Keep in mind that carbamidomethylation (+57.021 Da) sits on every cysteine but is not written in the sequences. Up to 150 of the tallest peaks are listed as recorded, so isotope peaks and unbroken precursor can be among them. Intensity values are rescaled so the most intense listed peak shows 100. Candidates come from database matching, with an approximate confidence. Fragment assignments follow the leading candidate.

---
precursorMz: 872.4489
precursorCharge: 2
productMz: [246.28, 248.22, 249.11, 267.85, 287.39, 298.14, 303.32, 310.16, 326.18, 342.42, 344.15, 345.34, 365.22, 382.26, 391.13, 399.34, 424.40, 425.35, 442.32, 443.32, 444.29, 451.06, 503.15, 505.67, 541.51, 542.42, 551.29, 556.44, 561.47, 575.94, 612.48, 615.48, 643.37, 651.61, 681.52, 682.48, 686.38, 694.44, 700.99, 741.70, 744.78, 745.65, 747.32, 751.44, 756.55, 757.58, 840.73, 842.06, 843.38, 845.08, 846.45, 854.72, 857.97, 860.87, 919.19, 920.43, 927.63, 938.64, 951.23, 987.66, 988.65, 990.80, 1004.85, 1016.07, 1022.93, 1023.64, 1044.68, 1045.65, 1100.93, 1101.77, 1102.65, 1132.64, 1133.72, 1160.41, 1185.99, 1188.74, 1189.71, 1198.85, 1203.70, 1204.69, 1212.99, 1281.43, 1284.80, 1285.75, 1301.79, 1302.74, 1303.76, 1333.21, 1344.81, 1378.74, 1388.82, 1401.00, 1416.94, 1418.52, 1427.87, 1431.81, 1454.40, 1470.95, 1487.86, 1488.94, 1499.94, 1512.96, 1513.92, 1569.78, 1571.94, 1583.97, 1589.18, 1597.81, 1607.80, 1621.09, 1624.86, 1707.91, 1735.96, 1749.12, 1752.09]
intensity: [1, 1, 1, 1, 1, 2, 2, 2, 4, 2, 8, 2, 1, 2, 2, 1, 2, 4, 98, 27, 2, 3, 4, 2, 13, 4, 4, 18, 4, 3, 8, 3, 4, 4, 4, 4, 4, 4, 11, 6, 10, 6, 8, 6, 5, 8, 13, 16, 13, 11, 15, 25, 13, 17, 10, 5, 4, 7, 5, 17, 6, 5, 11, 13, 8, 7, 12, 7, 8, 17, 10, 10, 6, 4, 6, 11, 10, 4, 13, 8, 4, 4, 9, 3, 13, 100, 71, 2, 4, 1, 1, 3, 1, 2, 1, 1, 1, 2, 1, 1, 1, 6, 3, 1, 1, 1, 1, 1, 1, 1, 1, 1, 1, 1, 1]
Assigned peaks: 442.32 is y4+, 541.51 is y5+ +V, 612.48 is y6+ +A, 987.66 is y9+ +PDY, 1044.68 is y10+ +G, 1101.77 is y11+ +G, 1188.74 is y12+ +S, 1301.79 is y13+ +L, 651.61 is y13++, 1401.00 is y14+ +V, 700.99 is y14++, 344.15 is b3+ +(ac)-DSV, 443.32 is b4+ +V, 556.44 is b5+ +L, 643.37 is b6+ +S, 854.72 is b9+ +GGP, 1132.64 is b11+ +DY, 1203.70 is b12+ +A, 1302.74 is b13+ +V, 1512.96 is b15+ +PL, 424.40 is y4-H2O+, 326.18 is b3-H2O+, 615.48 is a6+, 1284.80 is y13-NH3+ or b13-H2O+, 444.29 is b4+ 13C, 542.42 is y5+ 13C, 988.65 is y9+ 13C, 1045.65 is y10+ 13C, 1102.65 is y11+ 13C, 1133.72 is b11+ 13C, 1189.71 is y12+ 13C, 1204.69 is b12+ 13C, 1303.76 is b13+ 13C, 1513.92 is b15+ 13C
Best hit: (ac)-DSVVLSGGPDYAVPLGR
Estimated probability: 0.90
Calculated monoisotopic mass: 1742.8839 Da | Intensity explained: 62% | Cleavages seen: 11 of 16 | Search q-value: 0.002 | Neutral mass: 1742.883 Da

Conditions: The sample material stems from Arabidopsis thaliana. Proteins were subjected to digestion with trypsin. For these measurements the instrument was LTQ Orbitrap Velos. Fragment m/z values are accurate only to about 0.5.